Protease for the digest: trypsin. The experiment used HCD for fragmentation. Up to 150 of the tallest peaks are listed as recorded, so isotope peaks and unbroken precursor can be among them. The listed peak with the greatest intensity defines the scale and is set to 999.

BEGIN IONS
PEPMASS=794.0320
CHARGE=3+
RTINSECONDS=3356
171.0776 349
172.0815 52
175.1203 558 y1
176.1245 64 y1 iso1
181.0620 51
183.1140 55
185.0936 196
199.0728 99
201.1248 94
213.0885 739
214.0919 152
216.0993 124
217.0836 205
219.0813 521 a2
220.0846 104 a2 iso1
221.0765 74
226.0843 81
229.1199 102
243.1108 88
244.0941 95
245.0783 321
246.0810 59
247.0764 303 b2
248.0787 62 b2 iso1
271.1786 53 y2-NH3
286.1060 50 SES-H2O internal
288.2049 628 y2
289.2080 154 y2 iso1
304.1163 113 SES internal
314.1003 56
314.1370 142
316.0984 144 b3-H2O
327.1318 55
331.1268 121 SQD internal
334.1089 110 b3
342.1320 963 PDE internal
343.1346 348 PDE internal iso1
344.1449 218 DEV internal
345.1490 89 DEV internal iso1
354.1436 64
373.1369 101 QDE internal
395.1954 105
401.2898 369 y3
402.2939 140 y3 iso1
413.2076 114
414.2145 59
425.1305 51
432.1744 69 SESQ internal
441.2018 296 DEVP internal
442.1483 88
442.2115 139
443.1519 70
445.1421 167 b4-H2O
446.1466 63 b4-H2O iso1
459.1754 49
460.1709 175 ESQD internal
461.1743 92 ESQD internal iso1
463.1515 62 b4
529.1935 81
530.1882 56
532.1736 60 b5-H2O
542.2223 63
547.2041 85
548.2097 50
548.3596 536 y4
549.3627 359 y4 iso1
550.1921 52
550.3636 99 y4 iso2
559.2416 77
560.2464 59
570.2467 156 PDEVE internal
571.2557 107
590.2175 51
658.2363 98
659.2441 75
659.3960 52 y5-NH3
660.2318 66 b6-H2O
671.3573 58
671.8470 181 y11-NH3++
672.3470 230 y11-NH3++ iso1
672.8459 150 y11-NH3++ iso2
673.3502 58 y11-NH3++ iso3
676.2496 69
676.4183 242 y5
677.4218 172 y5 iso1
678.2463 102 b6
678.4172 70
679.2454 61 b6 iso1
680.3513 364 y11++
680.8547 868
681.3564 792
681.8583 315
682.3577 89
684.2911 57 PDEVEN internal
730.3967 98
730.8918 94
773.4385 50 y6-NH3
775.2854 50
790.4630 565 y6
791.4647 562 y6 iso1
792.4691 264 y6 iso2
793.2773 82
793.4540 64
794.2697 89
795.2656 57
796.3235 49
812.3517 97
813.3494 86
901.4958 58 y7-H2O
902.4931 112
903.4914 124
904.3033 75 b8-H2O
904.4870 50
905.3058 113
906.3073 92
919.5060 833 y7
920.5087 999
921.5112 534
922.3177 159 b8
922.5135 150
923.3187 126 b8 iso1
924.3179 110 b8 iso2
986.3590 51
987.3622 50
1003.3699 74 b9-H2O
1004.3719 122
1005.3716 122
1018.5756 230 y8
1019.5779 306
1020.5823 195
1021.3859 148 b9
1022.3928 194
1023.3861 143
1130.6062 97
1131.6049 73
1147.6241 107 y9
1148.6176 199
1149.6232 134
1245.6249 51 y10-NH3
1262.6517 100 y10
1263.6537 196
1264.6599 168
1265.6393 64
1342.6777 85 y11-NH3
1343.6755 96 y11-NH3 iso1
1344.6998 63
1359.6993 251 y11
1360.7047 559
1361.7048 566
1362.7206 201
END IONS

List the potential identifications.
DMSESQDEVPDEVENQFILR
Assignment confidence: 99%